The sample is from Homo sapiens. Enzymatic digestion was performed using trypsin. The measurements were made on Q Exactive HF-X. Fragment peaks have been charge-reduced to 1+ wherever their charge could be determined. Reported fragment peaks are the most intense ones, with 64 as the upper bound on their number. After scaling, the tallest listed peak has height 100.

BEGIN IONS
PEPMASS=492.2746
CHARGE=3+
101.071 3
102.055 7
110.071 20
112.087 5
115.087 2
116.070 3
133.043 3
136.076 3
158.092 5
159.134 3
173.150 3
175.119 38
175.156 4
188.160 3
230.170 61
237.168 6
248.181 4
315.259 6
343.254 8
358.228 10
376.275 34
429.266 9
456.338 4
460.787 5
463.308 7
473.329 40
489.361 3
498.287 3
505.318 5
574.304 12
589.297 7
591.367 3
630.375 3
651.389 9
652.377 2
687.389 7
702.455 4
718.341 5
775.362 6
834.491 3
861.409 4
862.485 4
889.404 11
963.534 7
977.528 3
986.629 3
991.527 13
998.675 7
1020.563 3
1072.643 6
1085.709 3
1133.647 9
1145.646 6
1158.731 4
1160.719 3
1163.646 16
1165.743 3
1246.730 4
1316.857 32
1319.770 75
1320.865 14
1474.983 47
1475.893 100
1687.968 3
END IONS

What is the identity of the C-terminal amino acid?
K (lysine).

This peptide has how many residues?
Its length is 9 residues.

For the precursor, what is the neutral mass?
With 1.00728 as the proton mass, (m/z − 1.00728) × 3 = 1473.802 Da.

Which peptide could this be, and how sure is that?
(+229.16)-QAC(+57.02)EGNLPK(+229.16)
Chance of being right: 99%

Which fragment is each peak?
intact tag 230.170; y2 473.329; y1 376.275; b6 889.404; b1 358.228; b2 429.266; imm(E) 102.055; b3 589.297; y2^2 237.168; b5 775.362; b4 718.341; a6 861.409; imm(C(cam)) 133.043; imm(Q) 101.071

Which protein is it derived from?
Anaphase-promoting complex subunit 1 (ANAPC1, Q9H1A4), residues 986 to 994.

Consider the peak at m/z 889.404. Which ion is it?
m/z: 889.404 | Ion: b6 | Description: the first 6 residues (QACEGN), charge 1+